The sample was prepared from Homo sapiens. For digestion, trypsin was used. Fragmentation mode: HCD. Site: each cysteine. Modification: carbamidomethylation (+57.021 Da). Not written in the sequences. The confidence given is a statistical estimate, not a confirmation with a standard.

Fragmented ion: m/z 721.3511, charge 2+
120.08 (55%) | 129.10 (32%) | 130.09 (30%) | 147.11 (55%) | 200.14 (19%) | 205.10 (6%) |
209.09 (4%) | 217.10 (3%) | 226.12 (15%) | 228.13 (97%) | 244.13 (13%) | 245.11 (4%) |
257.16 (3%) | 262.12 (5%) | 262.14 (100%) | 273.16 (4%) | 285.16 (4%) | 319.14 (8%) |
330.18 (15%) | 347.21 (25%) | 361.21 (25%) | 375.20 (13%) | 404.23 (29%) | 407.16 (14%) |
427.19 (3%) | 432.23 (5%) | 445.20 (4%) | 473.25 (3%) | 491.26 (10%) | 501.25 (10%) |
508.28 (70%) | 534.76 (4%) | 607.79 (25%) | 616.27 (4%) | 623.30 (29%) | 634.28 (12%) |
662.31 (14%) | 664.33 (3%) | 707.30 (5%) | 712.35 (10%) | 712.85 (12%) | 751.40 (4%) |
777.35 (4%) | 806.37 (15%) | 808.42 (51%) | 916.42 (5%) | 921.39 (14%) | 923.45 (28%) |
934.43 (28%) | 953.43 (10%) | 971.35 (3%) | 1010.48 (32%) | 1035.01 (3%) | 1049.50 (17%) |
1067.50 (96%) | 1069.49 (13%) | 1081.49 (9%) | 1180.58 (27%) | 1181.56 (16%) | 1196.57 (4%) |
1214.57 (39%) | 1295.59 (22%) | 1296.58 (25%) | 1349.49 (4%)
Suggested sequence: GGIFGSDGKDFVDK (prob. 0.99)
PTMs: none
Calculated mass: 1440.6885 Da
Species: Homo sapiens
Observed mass: 1440.688 Da
Order not shown by the fragments: none
Ions assigned:
mz,ion
147.11,y1
262.14,y2
361.21,y3
508.28,y4
623.30,y5
751.40,y6
808.42,y7
923.45,y8
1010.48,y9
1067.50,y10
1214.57,y11
607.79,y11++
664.33,y12++
228.13,b3
375.20,b4
432.23,b5
634.28,b7
934.43,b10
1081.49,b11
1295.59,b13
129.10,y1-H2O
130.09,y1-NH3
244.13,y2-H2O
245.11,y2-NH3
1049.50,y10-H2O
1196.57,y11-H2O
501.25,b6-H2O
616.27,b7-H2O
916.42,b10-H2O
200.14,a3
347.21,a4
404.23,a5
712.35,prec-H2O++
205.10,int FG
407.16,int FGSD
120.08,imm. F
712.85,prec-H2O++ 13C